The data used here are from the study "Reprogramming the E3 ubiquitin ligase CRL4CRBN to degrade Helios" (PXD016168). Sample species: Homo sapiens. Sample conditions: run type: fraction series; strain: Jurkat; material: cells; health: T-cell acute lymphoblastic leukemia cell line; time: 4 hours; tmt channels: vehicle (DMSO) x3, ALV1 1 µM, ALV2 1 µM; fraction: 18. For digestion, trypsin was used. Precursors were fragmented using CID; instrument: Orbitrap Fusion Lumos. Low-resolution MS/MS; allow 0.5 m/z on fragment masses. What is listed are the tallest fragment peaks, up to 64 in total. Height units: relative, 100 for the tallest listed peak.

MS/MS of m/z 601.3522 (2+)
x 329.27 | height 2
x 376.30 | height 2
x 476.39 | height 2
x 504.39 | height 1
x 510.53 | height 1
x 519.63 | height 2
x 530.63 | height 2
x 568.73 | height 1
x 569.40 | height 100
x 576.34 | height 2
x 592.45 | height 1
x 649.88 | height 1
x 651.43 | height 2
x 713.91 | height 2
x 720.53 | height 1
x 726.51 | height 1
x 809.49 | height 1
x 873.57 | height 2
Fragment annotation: 720.53 b4, 873.57 y7
Best match: [+229.1629]-VFPM[+15.9949]PLPR - highly likely, 90%
Formula: C54[13C]4H93N12[15N]O12S | Calculated monoisotopic mass: 1200.6892 Da | Error: +0.5 ppm | Explained intensity: 2% | Backbone bonds with an ion: 2 of 7 | Observed mass: 1200.690 Da | Residues the ladder does not order: F2-M4, P5-R8